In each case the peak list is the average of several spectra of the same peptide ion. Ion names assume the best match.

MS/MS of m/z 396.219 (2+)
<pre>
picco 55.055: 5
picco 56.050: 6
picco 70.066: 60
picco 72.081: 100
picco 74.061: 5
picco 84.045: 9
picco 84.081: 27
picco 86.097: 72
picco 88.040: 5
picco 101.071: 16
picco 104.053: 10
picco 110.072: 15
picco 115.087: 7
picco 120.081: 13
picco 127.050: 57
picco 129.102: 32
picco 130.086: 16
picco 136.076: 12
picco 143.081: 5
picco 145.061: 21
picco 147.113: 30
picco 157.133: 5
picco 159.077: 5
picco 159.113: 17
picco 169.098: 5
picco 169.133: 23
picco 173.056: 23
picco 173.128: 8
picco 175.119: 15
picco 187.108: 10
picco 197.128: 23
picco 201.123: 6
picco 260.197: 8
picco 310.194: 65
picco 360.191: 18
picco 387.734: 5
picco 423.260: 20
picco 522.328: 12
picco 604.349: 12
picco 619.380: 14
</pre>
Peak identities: 70.07 (Imm-P), 72.08 (Imm-V), 84.08 (Imm-K-NH3), 86.10 (Imm-L/I), 88.04 (Imm-D), 129.10 (y1-H2O), 130.09 (y1-NH3), 136.08 (Imm-Y), 145.06 (a2), 147.11 (y1), 169.13 (internal PV-CO), 173.06 (b2), 197.13 (internal PV), 260.20 (y2), 310.19 (y5²⁺), 360.19 (internal PVY), 423.26 (y3), 522.33 (y4), 619.38 (y5)
Top hit: GDPVYLK
Match probability: 0.99
Molecular formula: C37H58N8O11 | Calculated mass: 790.4225 Da | Share of listed intensity explained: 71% | Bonds covered: 5 of 6 | From protein: Aconitate hydratase A (acnA, P25516) | Position in protein: 579-585 | Species: Escherichia coli

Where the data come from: In terms of species, the sample is from Escherichia coli. Precursor fragmentation: HCD.